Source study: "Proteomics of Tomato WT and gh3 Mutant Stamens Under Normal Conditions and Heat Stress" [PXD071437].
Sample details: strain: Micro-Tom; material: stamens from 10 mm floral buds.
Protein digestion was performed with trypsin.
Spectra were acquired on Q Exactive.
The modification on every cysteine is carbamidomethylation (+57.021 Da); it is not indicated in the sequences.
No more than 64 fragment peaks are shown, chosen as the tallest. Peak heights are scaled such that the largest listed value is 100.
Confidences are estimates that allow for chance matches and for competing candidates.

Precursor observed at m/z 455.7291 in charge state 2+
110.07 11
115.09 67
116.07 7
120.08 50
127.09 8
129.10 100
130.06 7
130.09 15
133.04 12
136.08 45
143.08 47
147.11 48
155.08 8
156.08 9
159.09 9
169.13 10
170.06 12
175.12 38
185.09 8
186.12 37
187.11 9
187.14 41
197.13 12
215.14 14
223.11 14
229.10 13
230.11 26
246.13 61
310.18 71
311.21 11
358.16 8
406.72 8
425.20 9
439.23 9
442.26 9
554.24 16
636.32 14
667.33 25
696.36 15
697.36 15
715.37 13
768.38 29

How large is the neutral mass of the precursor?
The calculation (m/z − 1.00728) × 2 returns 909.444 Da.

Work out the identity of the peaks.
y1 at 147.11, y2 at 310.18, y3 at 425.20, y4 at 554.24, y5 at 667.33, y6 at 768.38, b2 at 143.08, y1-H2O at 129.10, y1-NH3 at 130.09, a2 at 115.09, internal LED at 358.16, imm Y at 136.08

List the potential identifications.
AATLEDYK
Match confidence: 0.99

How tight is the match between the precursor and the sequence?
The calculated m/z is 455.7295, so the error is -0.8 ppm.